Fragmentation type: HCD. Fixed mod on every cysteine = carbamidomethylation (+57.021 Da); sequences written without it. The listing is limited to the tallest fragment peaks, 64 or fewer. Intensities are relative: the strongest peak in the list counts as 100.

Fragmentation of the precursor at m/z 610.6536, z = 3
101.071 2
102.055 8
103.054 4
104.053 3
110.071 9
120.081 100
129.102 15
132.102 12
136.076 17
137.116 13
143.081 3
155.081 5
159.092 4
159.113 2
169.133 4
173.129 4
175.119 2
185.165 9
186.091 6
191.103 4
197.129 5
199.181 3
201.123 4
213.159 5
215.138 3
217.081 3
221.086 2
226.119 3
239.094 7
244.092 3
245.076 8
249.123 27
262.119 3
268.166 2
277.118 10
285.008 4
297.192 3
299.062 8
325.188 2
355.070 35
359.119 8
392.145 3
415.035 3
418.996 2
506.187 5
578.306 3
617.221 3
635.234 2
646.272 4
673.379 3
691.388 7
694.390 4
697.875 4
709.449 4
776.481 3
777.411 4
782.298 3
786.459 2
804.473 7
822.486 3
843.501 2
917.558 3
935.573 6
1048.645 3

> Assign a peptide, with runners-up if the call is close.
FEDENFILKHTGPGIL
Reliability: near certain, 99%
Not ruled out: none found

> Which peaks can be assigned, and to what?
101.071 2 unknown
102.055 8 E immonium
103.054 4 unknown
104.053 3 unknown
110.071 9 H immonium
120.081 100 F immonium
129.102 15 unknown
132.102 12 y1
136.076 17 unknown
137.116 13 unknown
143.081 3 unknown
155.081 5 int(GP)
159.092 4 unknown
159.113 2 unknown
169.133 4 unknown
173.129 4 unknown
175.119 2 unknown
185.165 9 unknown
186.091 6 unknown
191.103 4 unknown
197.129 5 unknown
199.181 3 unknown
201.123 4 unknown
213.159 5 unknown
215.138 3 unknown
217.081 3 int(ED-CO)
221.086 2 unknown
226.119 3 unknown
239.094 7 unknown
244.092 3 int(EN)
245.076 8 int(ED)
249.123 27 a2
262.119 3 int(NF)
268.166 2 int(PGI)
277.118 10 b2
285.008 4 unknown
297.192 3 unknown
299.062 8 unknown
325.188 2 int(GPGI)
355.070 35 unknown
359.119 8 int(DEN)
392.145 3 b3
415.035 3 unknown
418.996 2 unknown
506.187 5 int(DENF)
578.306 3 unknown
617.221 3 b5-H2O
635.234 2 b5
646.272 4 unknown
673.379 3 unknown
691.388 7 unknown
694.390 4 y7
697.875 4 unknown
709.449 4 unknown
776.481 3 unknown
777.411 4 y14^2
782.298 3 b6
786.459 2 unknown
804.473 7 y8-H2O
822.486 3 y8
843.501 2 unknown
917.558 3 y9-H2O
935.573 6 y9
1048.645 3 y10

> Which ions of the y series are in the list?
y1, y7, y8, y9, y10 and y14.

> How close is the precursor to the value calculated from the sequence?
With a calculated m/z of 610.6526, the error comes to +1.6 ppm.